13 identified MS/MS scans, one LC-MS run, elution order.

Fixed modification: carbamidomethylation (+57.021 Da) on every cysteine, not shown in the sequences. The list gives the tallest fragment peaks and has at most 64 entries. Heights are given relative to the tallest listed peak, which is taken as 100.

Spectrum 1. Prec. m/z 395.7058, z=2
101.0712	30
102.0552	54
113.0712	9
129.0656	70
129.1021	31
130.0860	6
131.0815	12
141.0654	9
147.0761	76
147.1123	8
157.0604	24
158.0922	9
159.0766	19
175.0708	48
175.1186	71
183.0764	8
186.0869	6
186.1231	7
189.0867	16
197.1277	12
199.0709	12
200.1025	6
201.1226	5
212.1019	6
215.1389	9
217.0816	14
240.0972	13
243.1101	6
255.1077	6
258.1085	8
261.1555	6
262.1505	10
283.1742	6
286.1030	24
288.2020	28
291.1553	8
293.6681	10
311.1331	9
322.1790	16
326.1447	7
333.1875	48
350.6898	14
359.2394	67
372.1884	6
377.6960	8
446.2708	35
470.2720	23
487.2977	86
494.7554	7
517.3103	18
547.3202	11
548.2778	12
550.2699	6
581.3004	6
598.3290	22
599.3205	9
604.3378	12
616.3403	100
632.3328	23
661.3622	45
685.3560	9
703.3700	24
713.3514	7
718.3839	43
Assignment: SSEQALR, very strong
Mods: none
Explained intensity: 55%
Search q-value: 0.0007
Residues the ladder does not order: none
Interpreted peaks:
m/z 101.07: Q immonium
m/z 102.06: E immonium
m/z 147.08: a2
m/z 157.06: b2-H2O
m/z 158.09: y1-NH3
m/z 175.07: b2
m/z 175.12: y1
m/z 189.09: int. SE-CO
m/z 199.07: int. SE-H2O
m/z 200.10: int. QA
m/z 217.08: int. SE
m/z 240.10: int. EQ-H2O
m/z 258.11: int. EQ
m/z 286.10: b3-H2O
m/z 288.20: y2
m/z 359.24: y3
m/z 470.27: y4-NH3
m/z 487.30: y4
m/z 598.33: y5-H2O
m/z 616.34: y5
m/z 685.36: y6-H2O
m/z 703.37: y6
Likely co-fragmented peptide: AGGGTIASR (2+), giving b2 129.07, b3 186.09, b4 243.11, y2 262.15, y3 333.19, y4 446.27, y5 547.32, y6 604.34, y7 661.36, y8 718.38

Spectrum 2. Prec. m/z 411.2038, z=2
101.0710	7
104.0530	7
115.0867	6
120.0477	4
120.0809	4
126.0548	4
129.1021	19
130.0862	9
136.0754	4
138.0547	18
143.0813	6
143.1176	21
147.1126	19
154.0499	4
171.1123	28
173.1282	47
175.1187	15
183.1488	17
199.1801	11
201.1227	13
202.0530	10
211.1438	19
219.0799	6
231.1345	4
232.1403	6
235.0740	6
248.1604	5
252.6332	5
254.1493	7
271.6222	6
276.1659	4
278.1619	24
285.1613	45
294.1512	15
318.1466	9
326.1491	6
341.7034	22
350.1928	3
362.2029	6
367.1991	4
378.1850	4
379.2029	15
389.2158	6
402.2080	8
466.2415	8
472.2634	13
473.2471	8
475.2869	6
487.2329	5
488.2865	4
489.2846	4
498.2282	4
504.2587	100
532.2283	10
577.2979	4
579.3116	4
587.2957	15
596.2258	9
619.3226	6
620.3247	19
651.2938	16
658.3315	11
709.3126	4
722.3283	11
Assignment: VAM(+15.99)PMTR, very strong
Mods: oxidation on M3
Explained intensity: 38%
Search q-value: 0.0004
Residues the ladder does not order: P4-M5
Interpreted peaks:
m/z 104.05: M immonium
m/z 143.12: a2
m/z 171.11: b2
m/z 175.12: y1
m/z 252.63: y4++
m/z 254.15: b3-CH4SO
m/z 276.17: y2
m/z 294.15: y5-CH4SO++
m/z 318.15: b3
m/z 326.15: y5++
m/z 379.20: precursor-CH4SO++
m/z 487.23: y4-NH3
m/z 504.26: y4
m/z 587.30: y5-CH4SO
m/z 651.29: y5
m/z 658.33: y6-CH4SO
m/z 722.33: y6

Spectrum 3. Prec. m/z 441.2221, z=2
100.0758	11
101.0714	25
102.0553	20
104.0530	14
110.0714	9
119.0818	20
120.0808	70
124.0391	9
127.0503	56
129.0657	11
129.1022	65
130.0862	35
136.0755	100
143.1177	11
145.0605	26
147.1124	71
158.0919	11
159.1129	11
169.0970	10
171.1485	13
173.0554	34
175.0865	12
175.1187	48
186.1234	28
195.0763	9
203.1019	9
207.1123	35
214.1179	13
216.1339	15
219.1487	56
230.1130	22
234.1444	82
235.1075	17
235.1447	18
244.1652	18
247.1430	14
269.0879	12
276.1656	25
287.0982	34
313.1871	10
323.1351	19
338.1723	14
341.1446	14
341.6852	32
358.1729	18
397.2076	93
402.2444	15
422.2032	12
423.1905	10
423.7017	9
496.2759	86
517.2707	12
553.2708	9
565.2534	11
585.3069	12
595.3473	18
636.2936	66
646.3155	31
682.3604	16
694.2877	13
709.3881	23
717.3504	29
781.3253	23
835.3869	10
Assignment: GDNVVYSK, very strong
Mods: none
Explained intensity: 41%
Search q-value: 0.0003
Residues the ladder does not order: G1-D2
Interpreted peaks:
m/z 129.10: y1-H2O
m/z 130.09: y1-NH3
m/z 136.08: Y immonium
m/z 145.06: a2
m/z 147.11: y1
m/z 173.06: b2
m/z 216.13: y2-H2O
m/z 234.14: y2
m/z 269.09: b3-H2O
m/z 287.10: b3
m/z 313.19: int. NVV
m/z 397.21: y3
m/z 496.28: y4
m/z 595.35: y5
m/z 709.39: y6

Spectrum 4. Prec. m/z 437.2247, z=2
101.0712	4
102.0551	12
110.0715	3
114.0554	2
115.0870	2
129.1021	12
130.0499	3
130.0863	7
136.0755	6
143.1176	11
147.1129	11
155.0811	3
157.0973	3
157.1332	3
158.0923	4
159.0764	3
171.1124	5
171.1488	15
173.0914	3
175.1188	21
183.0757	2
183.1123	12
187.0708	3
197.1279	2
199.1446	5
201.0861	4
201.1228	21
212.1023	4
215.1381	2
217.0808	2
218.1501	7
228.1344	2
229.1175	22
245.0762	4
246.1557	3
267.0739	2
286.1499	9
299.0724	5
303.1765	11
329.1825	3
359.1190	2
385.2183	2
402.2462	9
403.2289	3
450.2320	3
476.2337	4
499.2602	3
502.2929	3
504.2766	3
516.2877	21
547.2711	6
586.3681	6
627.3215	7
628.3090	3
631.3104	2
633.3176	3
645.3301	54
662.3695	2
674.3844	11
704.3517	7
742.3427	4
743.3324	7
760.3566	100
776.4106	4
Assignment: IDENVQR, very strong
Mods: none
Explained intensity: 61%
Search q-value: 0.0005
Residues the ladder does not order: none
Interpreted peaks:
m/z 101.07: Q immonium
m/z 102.06: E immonium
m/z 158.09: y1-NH3
m/z 175.12: y1
m/z 201.12: a2
m/z 217.08: int. DE-CO
m/z 228.13: int. VQ
m/z 229.12: b2
m/z 245.08: int. DE
m/z 286.15: y2-NH3
m/z 303.18: y2
m/z 359.12: int. DEN
m/z 385.22: y3-NH3
m/z 402.25: y3
m/z 499.26: y4-NH3
m/z 516.29: y4
m/z 627.32: y5-H2O
m/z 628.31: y5-NH3
m/z 645.33: y5
m/z 742.34: y6-H2O
m/z 743.33: y6-NH3
m/z 760.36: y6

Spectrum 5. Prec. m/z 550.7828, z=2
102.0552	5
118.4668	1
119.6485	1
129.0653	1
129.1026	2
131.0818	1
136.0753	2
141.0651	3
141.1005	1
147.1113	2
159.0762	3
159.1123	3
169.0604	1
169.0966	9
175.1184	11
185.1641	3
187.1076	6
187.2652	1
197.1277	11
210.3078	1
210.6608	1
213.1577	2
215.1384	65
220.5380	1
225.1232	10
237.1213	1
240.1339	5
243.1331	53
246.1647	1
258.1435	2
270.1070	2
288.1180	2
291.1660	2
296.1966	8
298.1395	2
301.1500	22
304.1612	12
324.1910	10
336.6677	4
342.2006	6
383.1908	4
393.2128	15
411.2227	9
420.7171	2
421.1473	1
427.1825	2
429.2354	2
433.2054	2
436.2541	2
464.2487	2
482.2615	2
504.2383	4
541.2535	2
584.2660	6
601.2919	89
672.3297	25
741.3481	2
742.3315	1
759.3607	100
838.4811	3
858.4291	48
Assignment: ELVSAPAEER, very strong
Mods: none
Explained intensity: 88%
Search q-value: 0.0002
Residues the ladder does not order: E1-L2
Interpreted peaks:
m/z 102.06: a1
m/z 131.08: int. SA-CO
m/z 141.07: int. SA-H2O
m/z 141.10: int. AP-CO
m/z 159.08: int. SA
m/z 159.11: int. VS-CO
m/z 169.10: int. AP
m/z 175.12: y1
m/z 185.16: int. LV-CO
m/z 187.11: int. VS
m/z 213.16: int. LV
m/z 215.14: a2
m/z 225.12: b2-H2O
m/z 240.13: int. APA
m/z 243.13: b2
m/z 258.14: int. VSA
m/z 298.14: int. PAE
m/z 301.15: y5++
m/z 304.16: y2
m/z 324.19: b3-H2O
m/z 336.67: y6++
m/z 342.20: b3
m/z 411.22: b4-H2O
m/z 420.72: y8-H2O++
m/z 427.18: int. PAEE
m/z 429.24: b4
m/z 433.21: y3
m/z 482.26: b5-H2O
m/z 504.24: y4
m/z 584.27: y5-NH3
m/z 601.29: y5
m/z 672.33: y6
m/z 741.35: y7-H2O
m/z 742.33: y7-NH3
m/z 759.36: y7
m/z 858.43: y8

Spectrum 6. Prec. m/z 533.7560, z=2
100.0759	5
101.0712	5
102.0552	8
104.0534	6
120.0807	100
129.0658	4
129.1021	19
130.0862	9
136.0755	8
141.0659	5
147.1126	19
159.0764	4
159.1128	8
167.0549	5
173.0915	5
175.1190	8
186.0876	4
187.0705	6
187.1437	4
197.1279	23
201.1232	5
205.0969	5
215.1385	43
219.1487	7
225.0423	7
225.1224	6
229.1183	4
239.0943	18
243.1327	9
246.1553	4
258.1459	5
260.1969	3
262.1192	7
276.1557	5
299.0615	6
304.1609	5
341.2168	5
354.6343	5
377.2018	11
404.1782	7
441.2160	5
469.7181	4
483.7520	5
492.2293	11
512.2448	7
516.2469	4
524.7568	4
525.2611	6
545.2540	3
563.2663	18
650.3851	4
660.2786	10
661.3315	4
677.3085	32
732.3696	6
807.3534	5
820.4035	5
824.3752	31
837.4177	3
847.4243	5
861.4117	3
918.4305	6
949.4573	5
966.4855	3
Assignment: ELFNADTEK, very strong
Mods: none
Explained intensity: 61%
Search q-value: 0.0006
Residues the ladder does not order: E1-L2
Interpreted peaks:
m/z 102.06: a1
m/z 120.08: F immonium
m/z 129.10: y1-H2O
m/z 130.09: y1-NH3
m/z 147.11: y1
m/z 159.08: int. AD-CO
m/z 186.09: int. NA
m/z 187.07: int. AD
m/z 215.14: a2
m/z 225.12: b2-H2O
m/z 243.13: b2
m/z 258.15: y2-H2O
m/z 262.12: int. FN
m/z 276.16: y2
m/z 377.20: y3
m/z 404.18: y7-NH3++
m/z 492.23: y4
m/z 545.25: y5-H2O
m/z 563.27: y5
m/z 660.28: y6-NH3
m/z 677.31: y6
m/z 807.35: y7-NH3
m/z 824.38: y7

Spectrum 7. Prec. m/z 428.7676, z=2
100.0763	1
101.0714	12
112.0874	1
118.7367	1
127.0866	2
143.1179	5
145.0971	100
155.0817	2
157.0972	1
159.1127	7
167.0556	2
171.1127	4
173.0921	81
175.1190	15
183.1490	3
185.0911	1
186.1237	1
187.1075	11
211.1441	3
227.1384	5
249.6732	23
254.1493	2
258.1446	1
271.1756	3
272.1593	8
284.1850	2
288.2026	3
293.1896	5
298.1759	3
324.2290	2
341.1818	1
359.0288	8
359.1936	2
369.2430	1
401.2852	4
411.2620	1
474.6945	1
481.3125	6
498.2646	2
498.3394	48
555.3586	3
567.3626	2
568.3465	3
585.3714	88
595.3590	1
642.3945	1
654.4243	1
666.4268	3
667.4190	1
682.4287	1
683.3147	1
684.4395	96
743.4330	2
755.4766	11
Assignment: TAVSPLLR, very strong
Mods: none
Explained intensity: 92%
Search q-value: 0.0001
Residues the ladder does not order: none
Interpreted peaks:
m/z 112.09: R-NH3 immonium
m/z 143.12: int. AV-CO
m/z 145.10: a2
m/z 155.08: b2-H2O
m/z 157.10: int. SP-CO
m/z 159.11: int. VS-CO
m/z 171.11: int. AV
m/z 173.09: b2
m/z 175.12: y1
m/z 183.15: int. PL-CO
m/z 185.09: int. SP
m/z 187.11: int. VS
m/z 211.14: int. PL
m/z 249.67: y4++
m/z 254.15: b3-H2O
m/z 258.14: int. AVS
m/z 271.18: y2-NH3
m/z 272.16: b3
m/z 284.19: y5-H2O++
m/z 288.20: y2
m/z 293.19: y5++
m/z 298.18: int. SPL
m/z 324.23: int. PLL
m/z 341.18: b4-H2O
m/z 359.19: b4
m/z 401.29: y3
m/z 411.26: int. SPLL
m/z 481.31: y4-NH3
m/z 498.34: y4
m/z 567.36: y5-H2O
m/z 568.35: y5-NH3
m/z 585.37: y5
m/z 666.43: y6-H2O
m/z 667.42: y6-NH3
m/z 684.44: y6
m/z 755.48: y7

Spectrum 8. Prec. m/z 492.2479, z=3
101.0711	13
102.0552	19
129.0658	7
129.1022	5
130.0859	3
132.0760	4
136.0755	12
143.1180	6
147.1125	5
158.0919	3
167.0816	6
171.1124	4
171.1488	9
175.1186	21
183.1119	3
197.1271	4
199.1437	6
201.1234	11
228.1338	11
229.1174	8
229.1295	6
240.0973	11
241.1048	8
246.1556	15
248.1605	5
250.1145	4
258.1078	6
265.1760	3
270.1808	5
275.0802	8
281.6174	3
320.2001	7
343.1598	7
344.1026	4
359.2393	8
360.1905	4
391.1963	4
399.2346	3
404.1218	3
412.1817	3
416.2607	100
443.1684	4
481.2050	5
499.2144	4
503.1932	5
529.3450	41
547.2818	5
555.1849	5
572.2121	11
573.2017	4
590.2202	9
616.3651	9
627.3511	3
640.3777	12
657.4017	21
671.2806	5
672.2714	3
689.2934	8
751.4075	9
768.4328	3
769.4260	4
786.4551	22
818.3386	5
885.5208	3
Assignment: VENCSVEQLGIAR, very strong
Mods: only the fixed ones
Explained intensity: 71%
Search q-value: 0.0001
Residues the ladder does not order: V1-E2
Interpreted peaks:
m/z 101.07: Q immonium
m/z 102.06: E immonium
m/z 143.12: int. LG-CO
m/z 158.09: y1-NH3
m/z 171.11: int. LG
m/z 175.12: y1
m/z 201.12: a2
m/z 229.12: b2
m/z 229.13: y2-NH3
m/z 240.10: int. EQ-H2O
m/z 246.16: y2
m/z 258.11: int. EQ
m/z 265.18: y5++
m/z 275.08: int. NC
m/z 343.16: b3
m/z 359.24: y3
m/z 399.23: y4-NH3
m/z 404.12: int. ENC
m/z 416.26: y4
m/z 503.19: b4
m/z 529.35: y5
m/z 572.21: b5-H2O
m/z 573.20: b5-NH3
m/z 590.22: b5
m/z 640.38: y6-NH3
m/z 657.40: y6
m/z 671.28: b6-H2O
m/z 672.27: b6-NH3
m/z 689.29: b6
m/z 768.43: y7-H2O
m/z 769.43: y7-NH3
m/z 786.46: y7
m/z 818.34: b7
m/z 885.52: y8

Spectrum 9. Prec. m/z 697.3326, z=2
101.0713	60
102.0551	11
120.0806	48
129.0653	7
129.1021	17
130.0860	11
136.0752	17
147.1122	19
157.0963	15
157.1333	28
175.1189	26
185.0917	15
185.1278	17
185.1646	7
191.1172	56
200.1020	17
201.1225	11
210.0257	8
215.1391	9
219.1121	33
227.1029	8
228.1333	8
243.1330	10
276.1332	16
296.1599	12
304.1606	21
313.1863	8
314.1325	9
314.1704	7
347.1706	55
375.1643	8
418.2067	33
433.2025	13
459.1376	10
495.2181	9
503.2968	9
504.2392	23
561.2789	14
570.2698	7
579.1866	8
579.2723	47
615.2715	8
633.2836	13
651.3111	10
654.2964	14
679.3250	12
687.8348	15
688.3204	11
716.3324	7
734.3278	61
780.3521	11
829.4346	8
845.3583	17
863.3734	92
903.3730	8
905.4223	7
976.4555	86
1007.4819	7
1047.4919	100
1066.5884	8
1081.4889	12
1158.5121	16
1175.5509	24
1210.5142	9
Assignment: AFQALETEAEER, very strong
Mods: none
Explained intensity: 73%
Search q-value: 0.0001
Residues the ladder does not order: A1-F2
Interpreted peaks:
m/z 101.07: Q immonium
m/z 102.06: E immonium
m/z 120.08: F immonium
m/z 157.13: int. AL-CO
m/z 175.12: y1
m/z 185.13: int. AL
m/z 191.12: a2
m/z 200.10: int. QA
m/z 215.14: int. LE-CO
m/z 219.11: b2
m/z 243.13: int. LE
m/z 276.13: int. FQ
m/z 296.16: int. ALE-H2O
m/z 304.16: y2
m/z 313.19: int. QAL
m/z 314.17: int. ALE
m/z 347.17: b3
m/z 418.21: b4
m/z 433.20: y3
m/z 504.24: y4
m/z 579.27: y10-H2O++
m/z 615.27: y5-H2O
m/z 633.28: y5
m/z 688.32: precursor-H2O++
m/z 734.33: y6
m/z 845.36: y7-H2O
m/z 863.37: y7
m/z 976.46: y8
m/z 1047.49: y9
m/z 1175.55: y10
Likely co-fragmented peptide: SPEGMLEGVSNM(+15.99)K (2+), giving y1 147.11, b2 185.09, b3 314.13, y4 495.22, y6 651.31, y7 780.35

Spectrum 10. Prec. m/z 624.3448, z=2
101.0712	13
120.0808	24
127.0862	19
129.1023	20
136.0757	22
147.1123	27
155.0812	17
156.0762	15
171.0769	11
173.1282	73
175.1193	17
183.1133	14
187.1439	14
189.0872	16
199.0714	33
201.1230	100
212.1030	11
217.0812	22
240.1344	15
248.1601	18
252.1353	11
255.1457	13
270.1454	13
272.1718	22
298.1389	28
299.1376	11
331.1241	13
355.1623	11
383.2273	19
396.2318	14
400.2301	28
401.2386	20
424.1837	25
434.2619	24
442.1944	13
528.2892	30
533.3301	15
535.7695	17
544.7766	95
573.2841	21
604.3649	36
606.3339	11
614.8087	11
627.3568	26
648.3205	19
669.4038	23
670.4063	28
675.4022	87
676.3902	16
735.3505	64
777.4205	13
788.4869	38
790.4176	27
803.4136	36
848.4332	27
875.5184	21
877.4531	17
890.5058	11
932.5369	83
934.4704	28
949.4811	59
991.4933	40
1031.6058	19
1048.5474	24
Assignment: ESVGSIAAVSSIK, very strong
Mods: none
Explained intensity: 30%
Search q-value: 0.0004
Residues the ladder does not order: E1-S2, S10-I12
Interpreted peaks:
m/z 129.10: y1-H2O
m/z 147.11: y1
m/z 189.09: a2
m/z 199.07: b2-H2O
m/z 217.08: b2
m/z 298.14: b3-H2O
m/z 355.16: b4-H2O
m/z 434.26: y4
m/z 442.19: b5-H2O
m/z 533.33: y5
m/z 573.28: b6
m/z 604.36: y6
m/z 675.40: y7
m/z 788.49: y8
m/z 875.52: y9
m/z 932.54: y10
m/z 1031.61: y11

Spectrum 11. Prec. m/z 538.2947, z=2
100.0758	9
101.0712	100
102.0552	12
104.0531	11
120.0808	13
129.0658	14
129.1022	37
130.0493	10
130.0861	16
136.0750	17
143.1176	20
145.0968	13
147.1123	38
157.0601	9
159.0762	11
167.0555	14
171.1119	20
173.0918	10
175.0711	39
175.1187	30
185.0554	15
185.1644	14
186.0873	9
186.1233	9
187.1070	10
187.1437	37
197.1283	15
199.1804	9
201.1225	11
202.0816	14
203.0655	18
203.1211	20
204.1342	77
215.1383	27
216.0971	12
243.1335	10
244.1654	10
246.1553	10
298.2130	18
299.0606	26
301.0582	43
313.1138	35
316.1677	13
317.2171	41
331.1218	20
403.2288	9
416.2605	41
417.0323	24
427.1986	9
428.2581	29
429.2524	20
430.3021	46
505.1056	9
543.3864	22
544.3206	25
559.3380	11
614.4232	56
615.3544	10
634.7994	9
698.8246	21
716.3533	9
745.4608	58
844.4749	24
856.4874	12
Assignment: DSQMAILIGK, very strong
Mods: none
Explained intensity: 50%
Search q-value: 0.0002
Residues the ladder does not order: D1-S2
Interpreted peaks:
m/z 101.07: Q immonium
m/z 104.05: M immonium
m/z 129.10: y1-H2O
m/z 130.09: y1-NH3
m/z 147.11: y1
m/z 175.07: a2
m/z 185.06: b2-H2O
m/z 186.12: y2-H2O
m/z 187.11: y2-NH3
m/z 203.07: b2
m/z 204.13: y2
m/z 298.21: int. AIL
m/z 313.11: b3-H2O
m/z 316.17: int. MAI
m/z 317.22: y3
m/z 331.12: b3
m/z 429.25: int. MAIL
m/z 430.30: y4
m/z 543.39: y5
m/z 614.42: y6
m/z 745.46: y7
m/z 856.49: y8-NH3

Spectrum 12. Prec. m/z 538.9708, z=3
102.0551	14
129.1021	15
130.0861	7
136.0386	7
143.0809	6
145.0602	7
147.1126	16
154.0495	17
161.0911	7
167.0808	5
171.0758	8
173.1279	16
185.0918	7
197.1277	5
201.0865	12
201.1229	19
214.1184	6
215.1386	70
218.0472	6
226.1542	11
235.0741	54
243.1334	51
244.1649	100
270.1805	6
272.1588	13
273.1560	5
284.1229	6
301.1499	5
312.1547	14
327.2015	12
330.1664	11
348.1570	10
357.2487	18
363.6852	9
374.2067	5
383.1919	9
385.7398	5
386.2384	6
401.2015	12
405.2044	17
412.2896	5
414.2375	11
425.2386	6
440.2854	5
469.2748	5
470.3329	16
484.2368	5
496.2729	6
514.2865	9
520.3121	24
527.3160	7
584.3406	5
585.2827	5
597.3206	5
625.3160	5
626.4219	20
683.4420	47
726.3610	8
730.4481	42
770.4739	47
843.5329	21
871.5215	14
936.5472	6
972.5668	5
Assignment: LESLAETTSGGVLLPK, very strong
Mods: none
Explained intensity: 65%
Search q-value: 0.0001
Residues the ladder does not order: L1-E2, L4-A5, G11-V12
Interpreted peaks:
m/z 102.06: E immonium
m/z 129.10: y1-H2O
m/z 130.09: y1-NH3
m/z 145.06: int. SG
m/z 147.11: y1
m/z 173.13: int. SL-CO
m/z 201.09: int. AE
m/z 201.12: int. SL
m/z 214.12: int. GGV
m/z 215.14: a2
m/z 226.15: y2-H2O
m/z 243.13: b2
m/z 244.16: y2
m/z 270.18: int. GVL
m/z 272.16: int. SLA
m/z 301.15: int. SGGV
m/z 312.15: b3-H2O
m/z 327.20: int. GGVL
m/z 330.17: b3
m/z 357.25: y3
m/z 385.74: y8++
m/z 401.20: int. ESLA
m/z 425.24: b4-H2O
m/z 470.33: y4
m/z 496.27: b5-H2O
m/z 514.29: b5
m/z 625.32: b6-H2O
m/z 626.42: y6
m/z 683.44: y7
m/z 726.36: b7-H2O
m/z 770.47: y8
m/z 871.52: y9
m/z 972.57: y10

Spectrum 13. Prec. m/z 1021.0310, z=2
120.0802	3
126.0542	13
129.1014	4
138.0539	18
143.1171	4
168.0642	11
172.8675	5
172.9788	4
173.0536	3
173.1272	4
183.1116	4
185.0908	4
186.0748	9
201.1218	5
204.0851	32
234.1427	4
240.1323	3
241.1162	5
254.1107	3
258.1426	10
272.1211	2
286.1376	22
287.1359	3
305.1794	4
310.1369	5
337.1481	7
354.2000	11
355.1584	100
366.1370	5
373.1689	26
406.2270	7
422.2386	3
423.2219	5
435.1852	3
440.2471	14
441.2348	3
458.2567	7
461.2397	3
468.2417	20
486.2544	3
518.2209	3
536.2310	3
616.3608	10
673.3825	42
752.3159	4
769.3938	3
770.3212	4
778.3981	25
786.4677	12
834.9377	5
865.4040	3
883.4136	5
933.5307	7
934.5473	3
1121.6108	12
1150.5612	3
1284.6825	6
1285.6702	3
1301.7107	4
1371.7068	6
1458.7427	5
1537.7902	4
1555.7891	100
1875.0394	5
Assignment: DGISIPSSYTSFIGPITASK, very strong
Mods: none
Explained intensity: 71%
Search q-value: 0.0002
Residues the ladder does not order: D1-G2, T10-S11, P15-I16, S19-K20
Interpreted peaks:
m/z 120.08: F immonium
m/z 129.10: y1-H2O
m/z 173.05: b2
m/z 173.13: int. IS-CO
m/z 183.11: int. IS-H2O
m/z 185.09: int. PS
m/z 201.12: int. IS
m/z 234.14: y2
m/z 254.11: int. PSS-H2O
m/z 258.14: a3
m/z 272.12: int. PSS
m/z 286.14: b3
m/z 305.18: y3
m/z 355.16: b4-H2O
m/z 373.17: b4
m/z 406.23: y4
m/z 435.19: int. PSSY
m/z 458.26: a5
m/z 468.24: b5-H2O
m/z 486.25: b5
m/z 536.23: int. PSSYT
m/z 616.36: y6
m/z 673.38: y7
m/z 769.39: y15-H2O++
m/z 778.40: y15++
m/z 786.47: y8
m/z 834.94: y16++
m/z 933.53: y9
m/z 1121.61: y11
m/z 1284.68: y12
m/z 1371.71: y13
m/z 1458.74: y14
m/z 1537.79: y15-H2O
m/z 1555.79: y15

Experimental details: Sample from Marchantia polymorpha. Experimental condition: run type: fraction series; material: thallus with rhizoids; pooled conditions: Tak-1, Tak-2, Mpfer-1, Mpmri-1; extract: strong cation exchange fractionation; fraction: SCX fraction 5. The proteins underwent trypsin digestion. The mass spectrometer used was Q Exactive Plus, with HCD as the fragmentation method.